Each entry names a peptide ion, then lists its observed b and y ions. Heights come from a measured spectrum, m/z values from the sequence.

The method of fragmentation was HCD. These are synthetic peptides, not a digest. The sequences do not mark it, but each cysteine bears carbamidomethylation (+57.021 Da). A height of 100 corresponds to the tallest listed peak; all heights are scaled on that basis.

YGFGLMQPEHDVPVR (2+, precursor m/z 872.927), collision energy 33
175.12/11% <y1>
221.09/5% <b2>
274.19/1% <y2>
368.16/2% <b3>
371.24/24% <y3>
425.18/9% <b4>
470.31/37% <y4>
474.75/6% <y8++>
538.27/5% <b5>
538.78/1% <y9++>
585.34/7% <y5>
604.30/2% <y10++>
660.84/1% <y11++>
669.31/4% <b6>
689.35/4% <y12++>
722.39/11% <y6>
762.89/2% <y13++>
791.40/4% <y14++>
797.37/3% <b7>
851.44/5% <y7>
948.49/100% <y8>
1076.55/24% <y9>
1160.52/2% <b10>
1207.59/37% <y10>
1275.55/5% <b11>
1320.67/5% <y11>
1374.61/2% <b12>
1377.69/11% <y12>
1524.76/1% <y13>

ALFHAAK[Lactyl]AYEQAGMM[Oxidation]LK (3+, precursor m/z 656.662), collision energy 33
147.11/31% <y1>
185.13/100% <b2>
260.20/26% <y2>
406.23/27% <b7++>
407.23/18% <y3>
441.75/18% <b8++>
469.26/17% <b4>
523.28/5% <b9++>
538.27/8% <y4>
540.29/29% <b5>
595.29/31% <y5>
611.33/30% <b6>
666.33/50% <y6>
794.39/37% <y7>
811.45/57% <b7>
882.48/84% <b8>
923.43/17% <y8>
1045.55/21% <b9>
1174.59/14% <b10>

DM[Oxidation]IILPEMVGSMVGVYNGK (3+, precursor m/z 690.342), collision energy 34
147.11/13% <y1>
204.13/18% <y2>
263.07/82% <b2>
318.18/43% <y3>
319.17/14% <y6++>
368.70/4% <y7++>
376.15/82% <b3>
481.24/59% <y4>
489.24/81% <b4>
580.31/15% <y5>
602.32/55% <b5>
621.30/4% <y12++>
637.33/100% <y6>
699.37/5% <b6>
736.40/66% <y7>
828.42/34% <b7>
867.44/21% <y8>
954.47/16% <y9>
959.46/27% <b8>
1011.49/71% <y10>
1058.53/6% <b9>
1110.56/10% <y11>

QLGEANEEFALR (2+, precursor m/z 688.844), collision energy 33
175.12/33% <y1>
242.15/10% <b2>
288.20/13% <y2>
299.17/3% <b3>
359.24/11% <y3>
506.31/21% <y4>
568.27/2% <y10++>
635.35/21% <y5>
764.39/26% <y6>
878.44/44% <y7>
949.47/57% <y8>
1078.52/12% <y9>
1135.54/100% <y10>
1248.62/8% <y11>

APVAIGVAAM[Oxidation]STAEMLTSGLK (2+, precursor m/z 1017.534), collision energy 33
147.11/53% <y1>
169.10/38% <b2>
268.17/79% <b3>
339.20/100% <b4>
404.25/20% <y4>
452.29/25% <b5>
505.30/21% <y5>
509.31/23% <b6>
569.29/7% <y11++>
608.38/14% <b7>
618.38/23% <y6>
679.41/15% <b8>
749.42/10% <y7>
878.47/14% <y8>
1050.55/14% <y10>
1137.58/30% <y11>
1355.65/12% <y13>
1426.69/11% <y14>
1582.78/15% <y16>

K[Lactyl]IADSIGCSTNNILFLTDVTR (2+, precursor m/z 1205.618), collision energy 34
175.12/33% <y1>
276.17/17% <y2>
314.21/66% <b2>
375.24/68% <y3>
385.24/41% <b3>
490.26/28% <y4>
500.27/27% <b4>
587.30/19% <b5>
591.31/58% <y5>
704.39/75% <y6>
757.41/4% <b7>
851.46/93% <y7>
964.55/100% <y8>
1077.63/19% <y9>
1191.67/20% <y10>
1305.72/24% <y11>
1406.76/24% <y12>
1493.80/41% <y13>
1710.85/26% <y15>